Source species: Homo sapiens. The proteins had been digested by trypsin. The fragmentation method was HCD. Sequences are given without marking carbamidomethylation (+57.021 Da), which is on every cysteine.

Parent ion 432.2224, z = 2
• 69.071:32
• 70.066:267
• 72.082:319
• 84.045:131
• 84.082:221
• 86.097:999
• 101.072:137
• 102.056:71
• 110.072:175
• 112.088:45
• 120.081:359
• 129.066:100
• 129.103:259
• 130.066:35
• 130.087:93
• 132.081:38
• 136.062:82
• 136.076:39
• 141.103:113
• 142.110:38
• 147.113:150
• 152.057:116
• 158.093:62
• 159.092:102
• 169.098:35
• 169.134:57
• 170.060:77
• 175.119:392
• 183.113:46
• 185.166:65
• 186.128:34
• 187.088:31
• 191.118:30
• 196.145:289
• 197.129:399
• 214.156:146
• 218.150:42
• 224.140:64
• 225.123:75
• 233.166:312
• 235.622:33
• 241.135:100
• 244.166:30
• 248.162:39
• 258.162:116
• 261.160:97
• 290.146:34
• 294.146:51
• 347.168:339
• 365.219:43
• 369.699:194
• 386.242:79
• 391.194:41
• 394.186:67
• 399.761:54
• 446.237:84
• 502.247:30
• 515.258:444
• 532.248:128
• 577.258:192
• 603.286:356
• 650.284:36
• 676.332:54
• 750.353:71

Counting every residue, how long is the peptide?
The peptide is 8 residues long.

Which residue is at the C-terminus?
R = arginine.

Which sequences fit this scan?
IFAGGQDR
Estimated confidence: 99%

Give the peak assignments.
84.045: imm. Q-NH3 | 86.097: imm. L/I | 101.072: imm. Q | 112.088: imm. R-NH3 | 120.081: imm. F | 158.093: y1-NH3 | 175.119: y1 | 233.166: a2 | 261.160: b2 | 290.146: y2 | 446.237: b5 | 532.248: y5 | 603.286: y6 | 750.353: y7

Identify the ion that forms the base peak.
The peak at m/z 86.097 comes from imm. L/I, that is, the immonium ion of leucine or isoleucine.

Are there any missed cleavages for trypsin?
No site was missed.

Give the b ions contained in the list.
b2 and b5.

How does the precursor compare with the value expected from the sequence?
Since the calculated m/z is 432.2221, the error works out to +0.6 ppm.